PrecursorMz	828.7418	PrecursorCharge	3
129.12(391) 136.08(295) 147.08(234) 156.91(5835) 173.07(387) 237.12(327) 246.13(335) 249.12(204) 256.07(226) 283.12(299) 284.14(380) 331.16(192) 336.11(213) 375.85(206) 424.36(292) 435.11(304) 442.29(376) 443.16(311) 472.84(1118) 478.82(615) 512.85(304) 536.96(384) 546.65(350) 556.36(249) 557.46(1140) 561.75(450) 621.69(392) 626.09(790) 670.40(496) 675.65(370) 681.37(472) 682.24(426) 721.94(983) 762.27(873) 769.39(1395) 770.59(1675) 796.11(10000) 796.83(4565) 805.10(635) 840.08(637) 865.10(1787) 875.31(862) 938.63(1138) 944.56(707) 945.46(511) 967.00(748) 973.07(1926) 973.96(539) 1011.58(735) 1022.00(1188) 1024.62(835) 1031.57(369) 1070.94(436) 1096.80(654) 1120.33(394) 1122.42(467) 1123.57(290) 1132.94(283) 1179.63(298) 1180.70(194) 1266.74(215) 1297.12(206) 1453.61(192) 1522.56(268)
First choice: T[Phospho]GIRTDSREDEISPPPPNPVVK
Confidence: toss-up
Could also be: TGIRT[Phospho]DSREDEISPPPPNPVVK (long shot); TGIRTDS[Phospho]REDEISPPPPNPVVK (long shot)
Marked peaks, taking the likeliest candidate: y1 147.08, y2 246.13, y4 442.29, y5 556.36, y7^2+ 375.85, y9 944.56, y9^2+ 472.84, y10 1031.57, y17^2+ 938.63, b12 1453.61, y1-H2O 129.12, b5-H3PO4^2+ 256.07, b8-H3PO4^2+ 435.11, b10-H3PO4^2+ 557.46, b11-H3PO4^2+ 621.69, b13-H2O 1522.56, b13-H3PO4^2+ 721.94, b14-H3PO4^2+ 770.59, b18-H3PO4^2+ 973.07, b13-H2O^2+ or b13-NH3^2+ 762.27, b18^2+ or b19-H3PO4^2+ 1022.00, precursor-H3PO4^3+ 796.11, y9 13C 945.46

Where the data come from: Sample: Mus musculus. Sample details: strain: Swiss; material: brain synaptic membrane fraction; time: postnatal day 15. The sample was digested using trypsin. Spectra were recorded on Orbitrap Fusion using HCD fragmentation. Fragment tolerance: 0.5 m/z.